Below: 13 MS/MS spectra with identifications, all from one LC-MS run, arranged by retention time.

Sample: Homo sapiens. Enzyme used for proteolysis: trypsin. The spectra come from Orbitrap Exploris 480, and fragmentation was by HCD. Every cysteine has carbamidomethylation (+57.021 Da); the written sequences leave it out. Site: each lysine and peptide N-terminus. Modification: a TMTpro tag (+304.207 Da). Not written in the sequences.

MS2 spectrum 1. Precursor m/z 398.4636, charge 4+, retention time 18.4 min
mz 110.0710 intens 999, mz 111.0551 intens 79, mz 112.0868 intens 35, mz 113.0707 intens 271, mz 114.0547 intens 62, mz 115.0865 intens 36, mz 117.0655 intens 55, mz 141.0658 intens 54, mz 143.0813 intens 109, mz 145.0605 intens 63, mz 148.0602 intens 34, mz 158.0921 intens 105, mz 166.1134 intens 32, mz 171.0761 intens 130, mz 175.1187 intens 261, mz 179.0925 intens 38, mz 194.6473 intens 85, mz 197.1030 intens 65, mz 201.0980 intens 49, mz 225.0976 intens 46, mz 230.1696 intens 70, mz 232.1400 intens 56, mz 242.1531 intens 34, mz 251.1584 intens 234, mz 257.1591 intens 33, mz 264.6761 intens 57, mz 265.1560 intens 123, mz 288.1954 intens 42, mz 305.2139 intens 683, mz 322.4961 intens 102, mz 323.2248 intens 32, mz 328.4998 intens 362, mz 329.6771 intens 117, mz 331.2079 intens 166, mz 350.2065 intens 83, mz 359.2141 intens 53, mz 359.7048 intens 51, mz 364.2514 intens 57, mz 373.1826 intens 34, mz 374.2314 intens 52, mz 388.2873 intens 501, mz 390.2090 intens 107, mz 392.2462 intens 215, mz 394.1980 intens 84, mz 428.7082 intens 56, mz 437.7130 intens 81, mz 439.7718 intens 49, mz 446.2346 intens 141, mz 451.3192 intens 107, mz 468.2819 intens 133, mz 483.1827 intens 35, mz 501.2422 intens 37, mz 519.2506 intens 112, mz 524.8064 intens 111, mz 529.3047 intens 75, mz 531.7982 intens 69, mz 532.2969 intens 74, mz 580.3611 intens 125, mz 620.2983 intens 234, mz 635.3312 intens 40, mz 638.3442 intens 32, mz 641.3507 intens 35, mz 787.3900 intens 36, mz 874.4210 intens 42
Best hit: SHEESHKE
Certainty: 0.99
Monoisotopic mass: 1589.8295 Da | Matched intensity: 38%
Matched peaks: y1 148.0602 | y2 580.3611 | y3^2+ 359.2141 | b1 392.2462 | b2 529.3047 | b2^2+ 265.1560 | b3^2+ 329.6771 | b4 787.3900 | b4^2+ 394.1980 | b5 874.4210 | b5^2+ 437.7130 | y3-18^2+ 350.2065 | b5-18^2+ 428.7082 | a1 364.2514 | internal HEES 483.1827 | immonium H 110.0710 | whole tag 305.2139

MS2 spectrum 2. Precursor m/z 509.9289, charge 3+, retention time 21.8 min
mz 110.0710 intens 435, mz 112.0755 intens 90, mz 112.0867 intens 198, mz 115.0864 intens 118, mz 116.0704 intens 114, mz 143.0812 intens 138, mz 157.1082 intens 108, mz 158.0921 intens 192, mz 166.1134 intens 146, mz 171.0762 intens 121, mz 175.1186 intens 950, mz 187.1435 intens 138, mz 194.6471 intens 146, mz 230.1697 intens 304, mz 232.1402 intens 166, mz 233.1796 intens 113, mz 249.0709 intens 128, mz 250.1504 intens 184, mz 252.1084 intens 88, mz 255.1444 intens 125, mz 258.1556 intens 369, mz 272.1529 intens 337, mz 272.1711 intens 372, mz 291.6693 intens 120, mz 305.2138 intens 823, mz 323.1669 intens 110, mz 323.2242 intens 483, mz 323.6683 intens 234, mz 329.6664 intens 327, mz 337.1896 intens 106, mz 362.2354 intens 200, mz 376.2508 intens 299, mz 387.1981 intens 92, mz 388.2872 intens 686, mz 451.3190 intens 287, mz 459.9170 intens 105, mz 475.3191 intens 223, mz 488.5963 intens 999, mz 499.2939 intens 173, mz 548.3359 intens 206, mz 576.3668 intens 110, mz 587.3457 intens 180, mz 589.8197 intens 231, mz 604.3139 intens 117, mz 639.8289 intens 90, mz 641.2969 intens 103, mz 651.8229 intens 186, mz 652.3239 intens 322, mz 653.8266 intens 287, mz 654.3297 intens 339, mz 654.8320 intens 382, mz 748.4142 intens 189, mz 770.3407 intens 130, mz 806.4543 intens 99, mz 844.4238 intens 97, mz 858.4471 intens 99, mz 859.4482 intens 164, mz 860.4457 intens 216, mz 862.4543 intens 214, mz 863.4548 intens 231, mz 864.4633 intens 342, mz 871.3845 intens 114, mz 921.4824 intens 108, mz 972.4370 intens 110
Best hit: AVTTEDREM[+15.9949]R
Certainty: 0.90
Monoisotopic mass: 1526.7683 Da | Matched intensity: 30%
Matched peaks: y1 175.1186 | b1 376.2508 | b2 475.3191 | b3 576.3668 | b5 806.4543 | b6 921.4824 | y1-18 157.1082 | y1-17 158.0921 | y2-64 258.1556 | y3-64 387.1981 | p-64^3+ 488.5963 | immonium R-17 112.0867 | whole tag 305.2138

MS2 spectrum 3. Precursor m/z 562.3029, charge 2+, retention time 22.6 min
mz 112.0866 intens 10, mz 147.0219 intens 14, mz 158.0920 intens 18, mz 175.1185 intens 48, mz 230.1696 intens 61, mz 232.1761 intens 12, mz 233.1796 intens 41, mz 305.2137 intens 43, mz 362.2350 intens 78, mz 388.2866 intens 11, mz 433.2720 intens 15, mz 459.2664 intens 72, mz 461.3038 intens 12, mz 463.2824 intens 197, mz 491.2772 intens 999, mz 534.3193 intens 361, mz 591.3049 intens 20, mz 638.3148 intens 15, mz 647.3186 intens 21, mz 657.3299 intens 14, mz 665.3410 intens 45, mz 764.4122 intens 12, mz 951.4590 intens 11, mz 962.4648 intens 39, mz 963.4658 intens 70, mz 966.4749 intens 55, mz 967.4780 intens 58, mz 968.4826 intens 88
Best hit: STGDVAGGR
Certainty: 0.85
Monoisotopic mass: 1122.5954 Da | Matched intensity: 10%
Matched peaks: y1 175.1185 | y5 459.2664 | b4 665.3410 | b5 764.4122 | y1-17 158.0920 | immonium R-17 112.0866 | whole tag 305.2137

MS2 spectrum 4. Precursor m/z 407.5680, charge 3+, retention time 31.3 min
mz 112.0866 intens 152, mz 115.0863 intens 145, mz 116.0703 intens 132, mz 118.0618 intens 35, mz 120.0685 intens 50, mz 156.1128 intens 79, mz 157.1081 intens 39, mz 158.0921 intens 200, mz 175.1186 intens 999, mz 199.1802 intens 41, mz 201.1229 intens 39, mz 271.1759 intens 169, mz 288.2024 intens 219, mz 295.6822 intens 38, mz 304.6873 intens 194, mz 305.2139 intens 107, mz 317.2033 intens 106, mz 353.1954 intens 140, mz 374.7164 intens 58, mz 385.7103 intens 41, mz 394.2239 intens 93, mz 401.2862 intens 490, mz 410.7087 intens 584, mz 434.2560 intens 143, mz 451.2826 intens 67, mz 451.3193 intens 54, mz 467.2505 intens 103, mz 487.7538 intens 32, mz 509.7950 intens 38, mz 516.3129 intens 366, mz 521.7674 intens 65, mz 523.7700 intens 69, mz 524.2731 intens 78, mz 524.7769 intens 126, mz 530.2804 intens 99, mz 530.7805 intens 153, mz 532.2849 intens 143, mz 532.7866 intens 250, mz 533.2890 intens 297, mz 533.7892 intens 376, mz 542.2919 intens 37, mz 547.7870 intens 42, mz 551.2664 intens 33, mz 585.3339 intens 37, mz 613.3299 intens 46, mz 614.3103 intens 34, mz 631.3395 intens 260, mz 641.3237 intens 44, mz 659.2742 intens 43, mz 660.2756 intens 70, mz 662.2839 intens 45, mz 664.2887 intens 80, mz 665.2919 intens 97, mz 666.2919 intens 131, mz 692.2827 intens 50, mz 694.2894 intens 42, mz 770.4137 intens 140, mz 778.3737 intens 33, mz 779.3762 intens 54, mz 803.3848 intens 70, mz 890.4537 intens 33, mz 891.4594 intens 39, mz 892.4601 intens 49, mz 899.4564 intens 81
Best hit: ERDDILR
Certainty: 0.99
Monoisotopic mass: 1219.6845 Da | Matched intensity: 54%
Matched peaks: y1 175.1186 | y2 288.2024 | y3 401.2862 | y4 516.3129 | y5 631.3395 | y6^2+ 394.2239 | b1 434.2560 | b2^2+ 295.6822 | b3^2+ 353.1954 | b4^2+ 410.7087 | b5^2+ 467.2505 | y1-18 157.1081 | y1-17 158.0921 | y2-17 271.1759 | y5-18 613.3299 | y5-17 614.3103 | y6-17 770.4137 | y6-17^2+ 385.7103 | b4-17 803.3848 | immonium R-17 112.0866 | whole tag 305.2139

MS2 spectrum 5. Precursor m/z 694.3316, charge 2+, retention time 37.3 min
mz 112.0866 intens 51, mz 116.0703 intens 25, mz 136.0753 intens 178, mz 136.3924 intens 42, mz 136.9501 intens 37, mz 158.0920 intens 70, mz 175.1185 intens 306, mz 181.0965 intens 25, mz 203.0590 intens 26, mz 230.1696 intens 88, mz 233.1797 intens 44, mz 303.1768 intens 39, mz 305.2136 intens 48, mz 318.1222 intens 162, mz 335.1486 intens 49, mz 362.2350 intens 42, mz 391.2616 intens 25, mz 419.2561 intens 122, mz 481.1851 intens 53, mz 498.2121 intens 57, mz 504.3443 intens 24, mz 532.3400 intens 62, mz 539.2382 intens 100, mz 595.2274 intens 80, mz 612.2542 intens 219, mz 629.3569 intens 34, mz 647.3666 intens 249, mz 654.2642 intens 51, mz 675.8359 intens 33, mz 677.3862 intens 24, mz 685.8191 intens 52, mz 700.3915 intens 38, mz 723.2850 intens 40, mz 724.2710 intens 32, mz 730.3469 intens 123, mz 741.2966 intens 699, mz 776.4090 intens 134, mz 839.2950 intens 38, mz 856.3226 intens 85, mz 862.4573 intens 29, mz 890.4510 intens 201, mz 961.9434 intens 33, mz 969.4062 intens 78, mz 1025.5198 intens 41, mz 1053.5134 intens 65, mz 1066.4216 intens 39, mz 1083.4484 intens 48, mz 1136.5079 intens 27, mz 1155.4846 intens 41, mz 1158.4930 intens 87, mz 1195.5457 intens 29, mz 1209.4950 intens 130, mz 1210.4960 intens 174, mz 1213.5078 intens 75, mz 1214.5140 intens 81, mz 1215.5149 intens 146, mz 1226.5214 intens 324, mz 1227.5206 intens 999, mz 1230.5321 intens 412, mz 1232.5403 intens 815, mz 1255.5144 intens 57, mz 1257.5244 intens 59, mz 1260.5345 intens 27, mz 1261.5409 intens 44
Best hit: NLDENYCR
Certainty: 0.99
Monoisotopic mass: 1386.6523 Da | Matched intensity: 43%
Matched peaks: y1 175.1185 | y2 335.1486 | y3 498.2121 | y4 612.2542 | y5 741.2966 | y6 856.3226 | y7 969.4062 | b1 419.2561 | b2 532.3400 | b3 647.3666 | b4 776.4090 | b5 890.4510 | b6 1053.5134 | y1-17 158.0920 | y2-17 318.1222 | y3-17 481.1851 | y4-17 595.2274 | y5-18 723.2850 | y5-17 724.2710 | y6-17 839.2950 | b3-18 629.3569 | a1 391.2616 | a2 504.3443 | a5 862.4573 | a6 1025.5198 | p-17^2+ 685.8191 | immonium R-17 112.0866 | immonium Y 136.0753 | whole tag 305.2136

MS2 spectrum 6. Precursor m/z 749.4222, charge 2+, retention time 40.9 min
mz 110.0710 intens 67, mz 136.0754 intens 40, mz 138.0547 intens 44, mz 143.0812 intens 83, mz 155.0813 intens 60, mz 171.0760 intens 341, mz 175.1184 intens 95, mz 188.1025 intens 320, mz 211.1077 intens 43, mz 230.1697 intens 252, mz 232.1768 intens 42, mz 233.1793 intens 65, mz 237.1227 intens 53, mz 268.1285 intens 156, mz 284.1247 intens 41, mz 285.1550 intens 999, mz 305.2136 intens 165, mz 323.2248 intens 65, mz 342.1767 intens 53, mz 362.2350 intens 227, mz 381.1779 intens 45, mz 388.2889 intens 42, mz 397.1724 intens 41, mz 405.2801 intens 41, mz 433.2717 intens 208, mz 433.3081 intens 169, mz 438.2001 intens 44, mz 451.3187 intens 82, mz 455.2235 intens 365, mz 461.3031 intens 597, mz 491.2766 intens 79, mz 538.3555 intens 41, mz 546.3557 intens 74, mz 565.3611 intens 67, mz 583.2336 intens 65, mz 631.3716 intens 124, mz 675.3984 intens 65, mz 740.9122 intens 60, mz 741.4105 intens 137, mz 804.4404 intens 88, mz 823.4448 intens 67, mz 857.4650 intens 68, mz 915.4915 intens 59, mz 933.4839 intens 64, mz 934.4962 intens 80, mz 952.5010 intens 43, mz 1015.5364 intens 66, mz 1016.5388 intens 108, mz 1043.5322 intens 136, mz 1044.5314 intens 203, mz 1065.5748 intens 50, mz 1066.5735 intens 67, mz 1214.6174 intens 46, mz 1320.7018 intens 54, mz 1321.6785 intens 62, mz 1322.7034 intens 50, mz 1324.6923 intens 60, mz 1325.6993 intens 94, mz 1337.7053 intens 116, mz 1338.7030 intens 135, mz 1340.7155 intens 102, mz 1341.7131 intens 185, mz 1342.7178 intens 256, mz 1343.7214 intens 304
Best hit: QLEEENK
Certainty: 0.90
Monoisotopic mass: 1496.8332 Da | Matched intensity: 15%
Matched peaks: y1 451.3187 | y2 565.3611 | y4 823.4448 | y6 1065.5748 | b1 433.2717 | b2 546.3557 | b3 675.3984 | b4 804.4404 | b5 933.4839 | y1-18 433.3081 | a1 405.2801 | p-17^2+ 740.9122 | whole tag 305.2136

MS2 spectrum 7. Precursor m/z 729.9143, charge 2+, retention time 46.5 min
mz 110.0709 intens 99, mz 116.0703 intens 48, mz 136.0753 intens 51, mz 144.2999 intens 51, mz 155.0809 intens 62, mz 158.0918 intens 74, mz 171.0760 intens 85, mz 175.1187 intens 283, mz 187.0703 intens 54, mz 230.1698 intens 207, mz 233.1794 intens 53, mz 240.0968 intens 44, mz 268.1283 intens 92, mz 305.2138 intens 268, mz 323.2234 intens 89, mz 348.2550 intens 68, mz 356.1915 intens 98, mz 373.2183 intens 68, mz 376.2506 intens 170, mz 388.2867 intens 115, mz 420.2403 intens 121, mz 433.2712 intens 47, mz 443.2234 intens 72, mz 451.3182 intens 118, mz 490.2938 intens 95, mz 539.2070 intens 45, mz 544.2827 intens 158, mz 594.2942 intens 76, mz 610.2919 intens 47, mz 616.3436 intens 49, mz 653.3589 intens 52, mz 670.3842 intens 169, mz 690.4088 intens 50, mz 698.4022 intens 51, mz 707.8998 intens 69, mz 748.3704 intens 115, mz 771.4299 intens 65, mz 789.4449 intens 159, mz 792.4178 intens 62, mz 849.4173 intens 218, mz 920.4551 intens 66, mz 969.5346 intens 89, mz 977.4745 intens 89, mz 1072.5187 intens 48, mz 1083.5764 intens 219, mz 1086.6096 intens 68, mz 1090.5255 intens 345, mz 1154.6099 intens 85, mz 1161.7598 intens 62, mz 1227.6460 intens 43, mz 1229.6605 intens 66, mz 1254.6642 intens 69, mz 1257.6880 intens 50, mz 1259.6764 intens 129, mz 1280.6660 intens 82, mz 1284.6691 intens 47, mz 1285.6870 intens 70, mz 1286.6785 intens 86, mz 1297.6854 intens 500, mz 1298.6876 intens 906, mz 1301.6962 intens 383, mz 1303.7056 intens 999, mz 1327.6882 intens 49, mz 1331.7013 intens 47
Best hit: AGGPTTPLSPTR
Certainty: 0.99
Monoisotopic mass: 1457.8163 Da | Matched intensity: 24%
Matched peaks: y1 175.1187 | y3 373.2183 | y6 670.3842 | y7 771.4299 | y9 969.5346 | y11 1083.5764 | b1 376.2506 | b2 433.2712 | b3 490.2938 | b6 789.4449 | b9 1086.6096 | y1-17 158.0918 | y3-17 356.1915 | y4-17 443.2234 | y6-17 653.3589 | a1 348.2550 | whole tag 305.2138

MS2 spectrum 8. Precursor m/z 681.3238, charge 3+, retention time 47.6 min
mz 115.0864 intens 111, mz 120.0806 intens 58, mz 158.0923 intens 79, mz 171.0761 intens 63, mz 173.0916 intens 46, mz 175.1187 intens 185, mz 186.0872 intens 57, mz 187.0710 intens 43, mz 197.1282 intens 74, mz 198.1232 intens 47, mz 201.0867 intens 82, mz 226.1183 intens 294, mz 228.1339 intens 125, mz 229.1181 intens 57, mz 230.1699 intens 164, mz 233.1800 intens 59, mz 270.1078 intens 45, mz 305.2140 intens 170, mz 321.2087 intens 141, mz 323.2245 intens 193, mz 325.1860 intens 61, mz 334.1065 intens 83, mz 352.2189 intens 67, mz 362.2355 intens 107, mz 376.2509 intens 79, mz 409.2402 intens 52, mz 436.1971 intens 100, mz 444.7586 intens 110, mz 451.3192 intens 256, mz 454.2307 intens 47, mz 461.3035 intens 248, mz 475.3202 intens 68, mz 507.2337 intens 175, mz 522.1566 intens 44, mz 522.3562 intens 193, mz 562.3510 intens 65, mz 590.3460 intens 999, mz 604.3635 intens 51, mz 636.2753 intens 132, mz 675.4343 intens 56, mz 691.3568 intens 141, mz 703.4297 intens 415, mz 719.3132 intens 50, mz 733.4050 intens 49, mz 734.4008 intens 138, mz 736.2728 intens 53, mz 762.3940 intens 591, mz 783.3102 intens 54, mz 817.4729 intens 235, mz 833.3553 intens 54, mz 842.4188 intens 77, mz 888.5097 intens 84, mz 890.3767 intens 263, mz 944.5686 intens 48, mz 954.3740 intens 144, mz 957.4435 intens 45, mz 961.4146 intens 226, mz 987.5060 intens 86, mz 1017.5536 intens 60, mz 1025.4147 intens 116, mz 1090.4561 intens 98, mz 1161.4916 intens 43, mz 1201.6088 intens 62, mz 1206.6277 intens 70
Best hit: GVEINAEAGNM[+15.9949]EATCR
Certainty: 0.99
Monoisotopic mass: 2040.9529 Da | Matched intensity: 50%
Matched peaks: y1 175.1187 | y3 436.1971 | y4 507.2337 | y5 636.2753 | y6 783.3102 | y8 954.3740 | y9 1025.4147 | b1 362.2355 | b2 461.3035 | b3 590.3460 | b4 703.4297 | b5 817.4729 | b6 888.5097 | b7 1017.5536 | y1-17 158.0923 | y6-64 719.3132 | y7-64 833.3553 | y8-64 890.3767 | y9-64 961.4146 | y10-64 1090.4561 | y11-64 1161.4916 | a3 562.3510 | a4 675.4343 | whole tag 305.2140

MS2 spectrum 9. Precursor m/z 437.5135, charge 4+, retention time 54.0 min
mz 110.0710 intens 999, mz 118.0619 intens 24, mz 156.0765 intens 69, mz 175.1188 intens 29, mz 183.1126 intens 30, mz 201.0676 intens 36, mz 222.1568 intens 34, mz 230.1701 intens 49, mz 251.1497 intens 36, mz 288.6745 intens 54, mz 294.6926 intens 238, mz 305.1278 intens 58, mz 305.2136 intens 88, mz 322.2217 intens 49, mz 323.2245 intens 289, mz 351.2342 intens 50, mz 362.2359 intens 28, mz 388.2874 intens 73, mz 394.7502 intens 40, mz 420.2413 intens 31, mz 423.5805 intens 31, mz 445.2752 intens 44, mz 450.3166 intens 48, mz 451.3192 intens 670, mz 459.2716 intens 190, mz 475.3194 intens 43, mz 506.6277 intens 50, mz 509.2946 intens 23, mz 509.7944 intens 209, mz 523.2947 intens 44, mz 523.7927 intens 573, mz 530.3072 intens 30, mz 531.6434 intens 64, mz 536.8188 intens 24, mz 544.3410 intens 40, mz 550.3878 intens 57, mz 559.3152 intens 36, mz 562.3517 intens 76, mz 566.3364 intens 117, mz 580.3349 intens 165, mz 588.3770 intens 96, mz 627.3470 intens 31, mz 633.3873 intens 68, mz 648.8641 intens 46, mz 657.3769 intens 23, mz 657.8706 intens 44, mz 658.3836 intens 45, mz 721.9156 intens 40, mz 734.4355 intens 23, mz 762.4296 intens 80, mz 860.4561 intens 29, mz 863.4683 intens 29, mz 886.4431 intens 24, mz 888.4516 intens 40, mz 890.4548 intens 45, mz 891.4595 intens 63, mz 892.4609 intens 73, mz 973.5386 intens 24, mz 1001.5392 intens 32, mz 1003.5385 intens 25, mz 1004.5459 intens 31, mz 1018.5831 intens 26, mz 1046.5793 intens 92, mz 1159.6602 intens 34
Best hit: DRVLEELHK
Certainty: 0.99
Monoisotopic mass: 1746.0285 Da | Matched intensity: 60%
Matched peaks: y1 451.3192 | y2 588.3770 | y2^2+ 294.6926 | y3^2+ 351.2342 | y6^2+ 536.8188 | b1 420.2413 | b2^2+ 288.6745 | b4^2+ 394.7502 | b5^2+ 459.2716 | b6 1046.5793 | b6^2+ 523.7927 | b7 1159.6602 | b7^2+ 580.3349 | b8^2+ 648.8641 | b2-17 559.3152 | b3-17 658.3836 | a6 1018.5831 | internal LH 251.1497 | immonium H 110.0710 | whole tag 305.2136

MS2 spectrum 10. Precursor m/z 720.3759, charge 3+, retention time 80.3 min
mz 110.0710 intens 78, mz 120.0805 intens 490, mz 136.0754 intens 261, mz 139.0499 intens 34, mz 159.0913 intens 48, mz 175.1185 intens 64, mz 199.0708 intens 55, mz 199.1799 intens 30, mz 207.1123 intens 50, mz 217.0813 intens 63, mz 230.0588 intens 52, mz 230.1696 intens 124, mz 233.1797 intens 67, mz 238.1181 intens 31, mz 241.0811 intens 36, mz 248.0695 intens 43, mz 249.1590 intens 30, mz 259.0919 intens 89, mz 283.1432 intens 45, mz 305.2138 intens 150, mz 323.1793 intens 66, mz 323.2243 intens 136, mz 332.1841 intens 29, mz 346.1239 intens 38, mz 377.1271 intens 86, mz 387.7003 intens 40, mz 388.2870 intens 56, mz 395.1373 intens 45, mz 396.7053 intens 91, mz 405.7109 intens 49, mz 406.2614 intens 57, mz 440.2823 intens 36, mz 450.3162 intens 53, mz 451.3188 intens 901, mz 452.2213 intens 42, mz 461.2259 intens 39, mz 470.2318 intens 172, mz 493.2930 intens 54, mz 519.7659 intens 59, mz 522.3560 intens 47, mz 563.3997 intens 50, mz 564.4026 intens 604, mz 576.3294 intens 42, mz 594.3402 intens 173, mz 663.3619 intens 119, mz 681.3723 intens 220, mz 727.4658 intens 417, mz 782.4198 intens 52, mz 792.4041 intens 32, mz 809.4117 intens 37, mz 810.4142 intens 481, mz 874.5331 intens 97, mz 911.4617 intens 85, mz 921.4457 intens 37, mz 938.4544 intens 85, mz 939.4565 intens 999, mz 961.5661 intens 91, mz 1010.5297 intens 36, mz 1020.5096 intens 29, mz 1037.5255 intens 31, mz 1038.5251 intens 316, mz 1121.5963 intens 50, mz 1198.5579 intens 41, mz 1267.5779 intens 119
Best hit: TSTSEEVCSFYLK
Certainty: 0.99
Monoisotopic mass: 2158.1113 Da | Matched intensity: 79%
Matched peaks: y1 451.3188 | y2 564.4026 | y3 727.4658 | y4 874.5331 | y5 961.5661 | y6 1121.5963 | b1 406.2614 | b2 493.2930 | b3 594.3402 | b4 681.3723 | b5 810.4142 | b6 939.4565 | b7 1038.5251 | b8 1198.5579 | b3-18 576.3294 | b4-18 663.3619 | b5-18 792.4041 | b6-18 921.4457 | b7-18 1020.5096 | b9-18 1267.5779 | a5 782.4198 | a6 911.4617 | a7 1010.5297 | internal SE-18 199.0708 | internal SE 217.0813 | internal CS-18 230.0588 | internal EE-18 241.0811 | internal CS 248.0695 | internal EE 259.0919 | internal SEE 346.1239 | internal CSF-18 377.1271 | internal CSF 395.1373 | immonium F 120.0805 | immonium Y 136.0754 | whole tag 305.2138

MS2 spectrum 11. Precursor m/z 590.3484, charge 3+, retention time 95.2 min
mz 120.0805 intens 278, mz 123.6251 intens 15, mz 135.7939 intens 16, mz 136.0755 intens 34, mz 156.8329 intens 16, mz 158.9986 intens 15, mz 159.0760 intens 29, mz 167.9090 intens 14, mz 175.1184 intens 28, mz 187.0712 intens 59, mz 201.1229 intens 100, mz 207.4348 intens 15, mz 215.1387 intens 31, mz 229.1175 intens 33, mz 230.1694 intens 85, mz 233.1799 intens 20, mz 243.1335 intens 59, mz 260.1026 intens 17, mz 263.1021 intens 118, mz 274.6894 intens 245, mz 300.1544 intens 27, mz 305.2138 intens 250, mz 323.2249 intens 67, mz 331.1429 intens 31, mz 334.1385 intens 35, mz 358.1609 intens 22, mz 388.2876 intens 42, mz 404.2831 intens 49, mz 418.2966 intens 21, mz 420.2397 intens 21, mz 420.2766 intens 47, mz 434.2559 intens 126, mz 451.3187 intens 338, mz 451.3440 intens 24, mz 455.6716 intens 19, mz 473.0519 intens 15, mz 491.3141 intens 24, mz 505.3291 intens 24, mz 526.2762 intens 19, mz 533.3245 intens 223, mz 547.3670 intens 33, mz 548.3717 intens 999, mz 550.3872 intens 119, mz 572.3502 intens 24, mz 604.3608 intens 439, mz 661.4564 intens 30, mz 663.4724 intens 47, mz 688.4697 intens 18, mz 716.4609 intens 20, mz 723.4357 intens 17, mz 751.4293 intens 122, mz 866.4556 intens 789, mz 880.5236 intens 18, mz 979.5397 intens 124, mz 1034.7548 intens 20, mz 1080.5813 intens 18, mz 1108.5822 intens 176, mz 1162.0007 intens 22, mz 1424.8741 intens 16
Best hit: EVAFDLEIPK
Certainty: 0.99
Monoisotopic mass: 1768.0268 Da | Matched intensity: 81%
Matched peaks: y1 451.3187 | y2 548.3717 | y2^2+ 274.6894 | y3 661.4564 | b1 434.2559 | b2 533.3245 | b3 604.3608 | b4 751.4293 | b5 866.4556 | b6 979.5397 | b7 1108.5822 | a2 505.3291 | a4 723.4357 | a7 1080.5813 | internal DL-28 201.1229 | internal LE-28 215.1387 | internal DL 229.1175 | internal LE 243.1335 | internal FD 263.1021 | internal AFD 334.1385 | internal DLE 358.1609 | immonium F 120.0805 | whole tag 305.2138

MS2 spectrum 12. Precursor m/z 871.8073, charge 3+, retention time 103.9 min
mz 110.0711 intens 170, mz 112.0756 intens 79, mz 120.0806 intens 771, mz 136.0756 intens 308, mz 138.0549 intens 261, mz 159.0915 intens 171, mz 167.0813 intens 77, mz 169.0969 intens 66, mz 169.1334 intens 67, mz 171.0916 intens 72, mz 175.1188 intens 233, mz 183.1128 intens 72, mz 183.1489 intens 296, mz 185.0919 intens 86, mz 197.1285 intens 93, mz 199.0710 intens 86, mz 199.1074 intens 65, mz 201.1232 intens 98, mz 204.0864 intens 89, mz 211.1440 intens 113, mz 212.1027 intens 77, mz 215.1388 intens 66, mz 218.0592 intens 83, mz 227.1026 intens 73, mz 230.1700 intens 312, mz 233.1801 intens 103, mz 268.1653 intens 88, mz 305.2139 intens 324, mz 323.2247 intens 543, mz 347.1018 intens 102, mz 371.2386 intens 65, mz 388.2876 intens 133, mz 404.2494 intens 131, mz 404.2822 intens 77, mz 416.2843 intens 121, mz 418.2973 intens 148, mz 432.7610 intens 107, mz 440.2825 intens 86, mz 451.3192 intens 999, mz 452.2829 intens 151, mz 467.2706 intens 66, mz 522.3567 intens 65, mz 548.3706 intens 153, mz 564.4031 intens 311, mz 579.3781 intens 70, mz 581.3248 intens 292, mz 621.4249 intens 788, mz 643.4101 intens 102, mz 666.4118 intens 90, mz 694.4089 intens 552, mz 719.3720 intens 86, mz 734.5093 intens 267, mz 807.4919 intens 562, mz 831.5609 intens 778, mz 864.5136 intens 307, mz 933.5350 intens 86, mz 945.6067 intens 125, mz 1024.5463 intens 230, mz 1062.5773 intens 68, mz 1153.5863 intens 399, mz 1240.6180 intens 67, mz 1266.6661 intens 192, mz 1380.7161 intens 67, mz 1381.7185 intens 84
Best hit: FELLGCELNGCANPLGLK
Certainty: 0.99
Monoisotopic mass: 2612.3952 Da | Matched intensity: 63%
Matched peaks: y1 451.3192 | y2 564.4031 | y3 621.4249 | y4 734.5093 | y5 831.5609 | y5^2+ 416.2843 | y6 945.6067 | b1 452.2829 | b2 581.3248 | b3 694.4089 | b4 807.4919 | b5 864.5136 | b6 1024.5463 | b7 1153.5863 | b8 1266.6661 | b9 1380.7161 | a3 666.4118 | internal PL-28 183.1489 | internal PL 211.1440 | internal NP 212.1027 | internal GC 218.0592 | internal PLG 268.1653 | internal GCE 347.1018 | immonium F 120.0806 | whole tag 305.2139 | b9 isotope 1381.7185

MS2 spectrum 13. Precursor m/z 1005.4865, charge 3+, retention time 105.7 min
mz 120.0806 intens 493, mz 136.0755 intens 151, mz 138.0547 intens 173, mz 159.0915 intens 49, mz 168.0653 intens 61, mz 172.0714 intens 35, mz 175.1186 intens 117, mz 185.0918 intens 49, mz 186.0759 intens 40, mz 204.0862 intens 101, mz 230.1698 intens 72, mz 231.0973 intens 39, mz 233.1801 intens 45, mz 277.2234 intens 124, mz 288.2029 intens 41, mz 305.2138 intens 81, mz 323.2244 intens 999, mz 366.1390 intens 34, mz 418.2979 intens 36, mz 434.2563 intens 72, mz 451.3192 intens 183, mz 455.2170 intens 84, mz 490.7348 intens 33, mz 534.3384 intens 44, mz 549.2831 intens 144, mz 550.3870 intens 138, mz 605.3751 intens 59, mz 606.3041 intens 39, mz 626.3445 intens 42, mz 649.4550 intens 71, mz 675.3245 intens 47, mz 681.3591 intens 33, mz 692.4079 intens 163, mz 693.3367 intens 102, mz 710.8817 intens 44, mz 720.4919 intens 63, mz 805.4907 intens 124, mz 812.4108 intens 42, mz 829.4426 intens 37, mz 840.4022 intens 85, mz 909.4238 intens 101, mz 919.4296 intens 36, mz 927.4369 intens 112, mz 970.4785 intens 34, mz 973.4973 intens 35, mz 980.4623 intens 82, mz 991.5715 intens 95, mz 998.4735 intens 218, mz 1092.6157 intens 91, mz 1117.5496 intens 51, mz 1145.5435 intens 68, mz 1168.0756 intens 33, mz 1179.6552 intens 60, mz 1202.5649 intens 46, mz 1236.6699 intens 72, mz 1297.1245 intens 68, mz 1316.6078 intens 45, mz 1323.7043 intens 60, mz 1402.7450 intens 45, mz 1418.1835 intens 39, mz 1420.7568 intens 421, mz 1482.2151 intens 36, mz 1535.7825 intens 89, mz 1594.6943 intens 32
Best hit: EDGSFSAFGNYDPSGSTWLSAFVLR
Certainty: 0.99
Monoisotopic mass: 3013.4419 Da | Matched intensity: 58%
Matched peaks: y1 175.1186 | y2 288.2029 | y4 534.3384 | y5 605.3751 | y6 692.4079 | y7 805.4907 | y8 991.5715 | y9 1092.6157 | y10 1179.6552 | y11 1236.6699 | y12 1323.7043 | y13 1420.7568 | y13^2+ 710.8817 | y14 1535.7825 | b1 434.2563 | b2 549.2831 | b3 606.3041 | b4 693.3367 | b5 840.4022 | b6 927.4369 | b7 998.4735 | b8 1145.5435 | b9 1202.5649 | b10 1316.6078 | b12 1594.6943 | y13-18 1402.7450 | b4-18 675.3245 | b6-18 909.4238 | b7-18 980.4623 | a5 812.4108 | a7 970.4785 | a8 1117.5496 | internal GN 172.0714 | internal PS 185.0918 | immonium F 120.0806 | immonium Y 136.0755 | immonium W 159.0915 | whole tag 305.2138